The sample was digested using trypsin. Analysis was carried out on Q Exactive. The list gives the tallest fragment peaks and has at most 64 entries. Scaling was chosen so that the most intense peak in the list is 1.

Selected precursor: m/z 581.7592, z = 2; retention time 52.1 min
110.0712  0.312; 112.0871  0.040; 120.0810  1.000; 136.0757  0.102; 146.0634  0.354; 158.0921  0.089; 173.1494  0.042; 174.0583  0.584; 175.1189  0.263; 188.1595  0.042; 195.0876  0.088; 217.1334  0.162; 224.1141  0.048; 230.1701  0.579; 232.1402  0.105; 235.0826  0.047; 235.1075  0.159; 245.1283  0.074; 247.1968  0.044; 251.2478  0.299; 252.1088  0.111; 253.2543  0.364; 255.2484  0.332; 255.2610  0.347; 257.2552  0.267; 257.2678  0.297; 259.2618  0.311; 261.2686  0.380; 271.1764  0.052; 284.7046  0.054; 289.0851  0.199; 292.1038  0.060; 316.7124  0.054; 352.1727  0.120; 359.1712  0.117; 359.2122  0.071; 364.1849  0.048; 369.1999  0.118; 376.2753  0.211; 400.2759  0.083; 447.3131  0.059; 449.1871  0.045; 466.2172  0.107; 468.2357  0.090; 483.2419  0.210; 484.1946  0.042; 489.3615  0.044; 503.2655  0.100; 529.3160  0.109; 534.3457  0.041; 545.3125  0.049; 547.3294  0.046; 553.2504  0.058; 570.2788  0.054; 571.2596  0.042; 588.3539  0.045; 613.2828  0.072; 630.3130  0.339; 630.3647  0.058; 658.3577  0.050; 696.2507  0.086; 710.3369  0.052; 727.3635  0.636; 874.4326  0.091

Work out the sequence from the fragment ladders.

Precursor at m/z 581.7592 and 2+, hence neutral mass 1161.504 Da.

Reading from the C-terminal end, the y series starts at water plus a proton (19.018):
y1 175.1189: +156.1011 = R
y2 232.1402: +57.0213 = G
y3 369.1999: +137.0597 = H
y4 483.2419: +114.0420 = N
y5 630.3130: +147.0711 = F
y6 727.3635: +97.0505 = P
y7 874.4326: +147.0691 = F
What remains between the final y ion and the whole peptide (MH+)? 288.08 = an unassigned stretch

Start at 1.007 (a proton) and follow the b series from the N-terminus:
b1 174.0583: +173.0510 = M with the terminal +42.01
b2 289.0851: +115.0268 = D

The sequence assigned to this spectrum is (ac)-MDFPFNHGR, and its computed mass is 1161.503 Da.

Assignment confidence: 99%
Fragment assignments: imm H 110.0712, imm R-NH3 112.0871, imm F 120.0810, a_1 146.0634, y_1-NH3 158.0921, b_1 174.0583, y_1 175.1189, internal HG 195.0876, internal FP-CO 217.1334, internal NH-CO 224.1141, y_2 232.1402, internal FP 245.1283, internal NH 252.1088, b_2 289.0851, y_3-NH3 352.1727, internal PFN 359.1712, y_6²⁺ 364.1849, y_3 369.1999, y_4-NH3 466.2172, y_4 483.2419, internal PFNHG 553.2504, y_5-NH3 613.2828, y_5 630.3130, y_6-NH3 710.3369, y_6 727.3635, y_7 874.4326